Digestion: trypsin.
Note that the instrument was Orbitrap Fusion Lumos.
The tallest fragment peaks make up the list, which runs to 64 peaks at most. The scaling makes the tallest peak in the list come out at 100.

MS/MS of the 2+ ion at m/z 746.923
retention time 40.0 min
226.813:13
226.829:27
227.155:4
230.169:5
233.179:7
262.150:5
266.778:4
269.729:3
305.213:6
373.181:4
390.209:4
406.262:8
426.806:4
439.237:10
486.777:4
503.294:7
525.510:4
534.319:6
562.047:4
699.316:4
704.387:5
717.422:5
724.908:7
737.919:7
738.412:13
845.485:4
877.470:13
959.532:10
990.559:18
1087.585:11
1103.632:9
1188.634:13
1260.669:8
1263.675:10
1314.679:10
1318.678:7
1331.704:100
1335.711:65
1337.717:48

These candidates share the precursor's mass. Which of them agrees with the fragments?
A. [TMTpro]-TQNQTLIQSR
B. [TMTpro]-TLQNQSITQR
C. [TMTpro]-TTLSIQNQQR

A

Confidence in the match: very strong
Matched peaks:
  990.559 b6
  877.470 b5
  738.412 prec-NH3++
  1087.585 y9
  959.532 y8
  1103.632 b7
  406.262 b1
  503.294 y4
  737.919 prec-H2O++
  534.319 b2
  305.213 tag ion
  717.422 y6
  262.150 y2
  373.181 y3-NH3
  845.485 y7
  390.209 y3